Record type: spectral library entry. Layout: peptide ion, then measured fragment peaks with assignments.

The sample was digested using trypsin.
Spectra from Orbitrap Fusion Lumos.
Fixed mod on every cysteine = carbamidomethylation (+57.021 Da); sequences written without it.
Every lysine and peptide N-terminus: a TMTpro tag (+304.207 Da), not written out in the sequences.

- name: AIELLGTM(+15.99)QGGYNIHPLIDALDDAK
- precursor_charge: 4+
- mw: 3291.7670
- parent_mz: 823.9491
#m/z, rel_int %, Annotation
110.0709, 6, immonium H
226.8211, 65, 
230.1687, 5, 
254.1487, 5, 
276.1003, 5, int. M(+15.99)Q
288.0999, 5, int. GTM(+15.99)-H2O
305.2139, 6, intact tag
306.1102, 5, int. GTM(+15.99)
352.2344, 4, 
366.2340, 12, 
376.2507, 10, b1
387.7551, 6, 
388.2868, 5, 
416.1576, 4, 
422.7753, 11, 
439.2541, 5, int. PLID
450.3188, 4, 
451.3185, 72, y1
486.7861, 11, 
489.3348, 17, b2
501.8094, 5, 
510.2877, 5, int. PLIDA
522.3553, 37, y2
564.4028, 22, 
569.3242, 7, 
590.3801, 12, a3
612.8439, 5, 
614.2988, 5, 
618.3762, 75, b3
635.4389, 25, 
637.3810, 28, y3
642.2946, 9, 
667.8658, 6, 
687.8896, 7, y10++
703.4666, 19, a4
731.4589, 100, b4
747.4134, 8, y11-H2O++
752.4095, 40, y4
756.9229, 8, 
763.4980, 15, 
774.4995, 13, 
798.4134, 16, 
816.5493, 4, a5
844.5425, 48, b5
861.5338, 8, 
865.4957, 10, y5
876.5849, 5, 
901.5623, 18, b6
936.5304, 13, y6
947.6268, 5, 
984.6063, 6, b7-H2O
990.5786, 11, 
1002.6152, 6, b7
1008.5340, 13, b16++
1051.5553, 14, y7
1064.0563, 8, y17-NH3++
1137.6431, 7, 
1146.0831, 5, y18++
1155.9436, 5, 
1164.6385, 7, y8
1339.6963, 6, 
1374.7810, 28, y10
1511.8259, 5, y11
2981.0256, 10, 
END
Match confidence: 0.99

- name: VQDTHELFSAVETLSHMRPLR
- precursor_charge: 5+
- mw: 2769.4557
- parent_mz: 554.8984
#m/z, rel_int %, Annotation
110.0712, 9, immonium H
120.0807, 11, immonium F
175.1191, 10, y1
212.1024, 3, 
217.4635, 3, 
224.0503, 3, 
225.2513, 3, 
226.8216, 77, 
233.1644, 10, int. LF-CO
244.1279, 4, 
261.1593, 23, int. LF
292.1732, 3, 
301.0594, 5, 
323.2249, 8, 
351.7308, 5, 
356.0703, 10, 
358.0676, 6, 
375.2282, 4, 
375.7191, 4, 
385.2554, 8, y3
388.2883, 6, 
396.7173, 6, y6-NH3++
404.2818, 7, b1
407.8884, 10, 
440.2338, 8, y7-NH3++
443.2406, 25, b5++
448.7468, 25, y7++
451.3203, 13, 
466.9422, 7, 
493.7648, 13, 
505.2901, 22, y8++
507.7614, 100, b6++
548.3730, 15, 
564.3032, 60, b7++
611.3276, 23, y10-H2O++
620.3335, 94, y10++
637.8381, 23, b8++
647.3721, 16, b3
669.8682, 12, y11++
672.3489, 42, b9-H2O++
707.8683, 16, b10-H2O++
716.8696, 6, b10++
745.3323, 4, 
748.4190, 12, b4
749.4414, 6, 
750.4299, 14, 
778.4482, 6, 
847.4734, 8, 
848.5158, 5, 
1166.5278, 4, 
END
Match confidence: 0.99

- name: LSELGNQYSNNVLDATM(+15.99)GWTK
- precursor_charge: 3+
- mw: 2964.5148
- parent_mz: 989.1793
#m/z, rel_int %, Annotation
175.1184, 17, 
226.8243, 100, 
230.1693, 18, 
276.1657, 9, 
298.1393, 22, 
305.2138, 17, intact tag
369.2115, 11, 
388.2873, 8, 
397.2071, 19, 
406.2617, 16, 
418.2993, 19, b1
440.2492, 9, 
451.3199, 50, y1
468.2428, 20, 
523.7921, 17, 
552.3661, 63, y2
587.3185, 9, 
615.3123, 28, y8++
634.3716, 29, b3
637.3947, 9, 
638.4030, 10, 
705.8678, 12, 
714.3814, 22, 
738.4446, 13, y3
747.4589, 20, b4
762.8821, 12, 
763.4501, 58, 
769.4061, 10, y11-H2O++
770.4048, 13, 
795.4707, 33, y4
804.4772, 16, b5
812.4196, 14, 
812.9173, 27, 
824.4614, 13, 
840.4398, 11, 
841.4412, 18, 
878.5096, 8, y5-CH4SO
911.4950, 16, 
918.5179, 18, b6
953.5243, 20, 
954.5267, 29, 
971.5306, 26, 
972.5126, 32, 
980.5486, 18, 
1023.5755, 11, 
1024.5801, 13, 
1043.5608, 8, y6
1044.5535, 9, 
1046.5793, 29, b7
1067.6149, 15, 
1154.6409, 8, 
1165.6206, 9, y8-CH4SO
1209.6519, 13, b8
1210.6427, 15, 
1229.6094, 9, y8
1230.6143, 10, y8 isotope
1297.6880, 8, 
1341.7084, 9, 
1342.6979, 10, y9
1816.9680, 29, 
1820.9684, 18, 
1822.9790, 25, 
1823.9850, 34, 
2981.9387, 18, 
END
Match confidence: 0.99

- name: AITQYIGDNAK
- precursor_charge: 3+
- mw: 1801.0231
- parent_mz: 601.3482
#m/z, rel_int %, Annotation
136.0754, 59, immonium Y
175.1185, 15, 
226.8107, 5, 
226.8257, 23, 
230.1124, 5, int. TQ
230.1695, 6, 
233.1803, 5, 
249.1590, 6, 
286.6893, 23, 
295.2028, 4, 
295.6962, 4, 
300.1174, 5, 
305.1602, 9, 
305.2135, 15, intact tag
312.1545, 5, 
323.2259, 5, 
348.2569, 4, a1
350.7192, 10, 
376.2513, 30, b1
388.2883, 9, 
433.2713, 3, 
440.2822, 7, 
450.3174, 3, 
451.3195, 75, y1
461.3392, 3, a2
468.2775, 17, 
489.3349, 45, b2
522.3010, 54, 
522.3552, 24, y2
550.3872, 8, 
564.3123, 6, 
572.3719, 22, b3-H2O
590.3831, 22, b3
607.4103, 7, 
619.3715, 5, y3-NH3
636.4006, 12, y3
678.3553, 32, 
680.3556, 18, 
690.4463, 10, a4
700.4299, 14, b4-H2O
718.4406, 100, b4
734.3815, 12, 
751.4257, 8, y4
767.3917, 9, 
791.4202, 15, y5-NH3
808.4466, 37, y5
821.4001, 3, 
853.5045, 11, a5
864.4800, 3, b5-NH3
880.4756, 7, 
881.5024, 42, b5
921.5286, 4, y6
929.5264, 4, 
969.4781, 3, 
972.4846, 3, 
989.5065, 4, 
1023.4915, 6, 
1024.4913, 8, 
1029.5103, 7, 
1040.5157, 44, 
1041.5153, 54, 
1045.5320, 9, 
1046.5331, 40, 
1047.5332, 44, 
END
Match confidence: 0.99